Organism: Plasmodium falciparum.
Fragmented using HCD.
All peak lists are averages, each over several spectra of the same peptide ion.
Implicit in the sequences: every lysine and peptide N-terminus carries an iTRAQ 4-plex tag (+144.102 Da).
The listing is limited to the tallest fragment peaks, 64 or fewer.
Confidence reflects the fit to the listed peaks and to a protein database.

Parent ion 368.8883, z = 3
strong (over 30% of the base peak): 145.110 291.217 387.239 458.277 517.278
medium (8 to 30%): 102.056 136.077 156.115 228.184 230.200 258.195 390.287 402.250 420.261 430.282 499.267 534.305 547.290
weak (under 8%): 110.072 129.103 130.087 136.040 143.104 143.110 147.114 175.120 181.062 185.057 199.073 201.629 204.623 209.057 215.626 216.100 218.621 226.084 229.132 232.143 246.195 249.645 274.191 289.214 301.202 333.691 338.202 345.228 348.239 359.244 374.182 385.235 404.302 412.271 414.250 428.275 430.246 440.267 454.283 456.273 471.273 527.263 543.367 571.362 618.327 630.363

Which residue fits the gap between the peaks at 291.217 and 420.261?
The spacing of 129.044 matches glutamate (E), whose residue mass is 129.043.

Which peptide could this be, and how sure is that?
IEALNEK
Match confidence: 99%
Close rivals: n/a

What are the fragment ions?
imm(E) 102.056, intact tag 145.110, y2-H2O²⁺ 201.629, a1 230.200, b1 258.195, y1-NH3 274.191, y1 291.217, a2 359.244, b2 387.239, y2-H2O 402.250, y2 420.261, a3 430.282, b3-H2O 440.267, b3 458.277, y3-NH3 517.278, y3 534.305, a4 543.367, b4 571.362, y4-NH3 630.363

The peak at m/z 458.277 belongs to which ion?
You are looking at b3 at m/z 458.277, which corresponds to the first 3 residues (IEA), charge 1+.

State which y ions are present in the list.
y1, y2 and y3.

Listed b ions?
b1, b2, b3 and b4.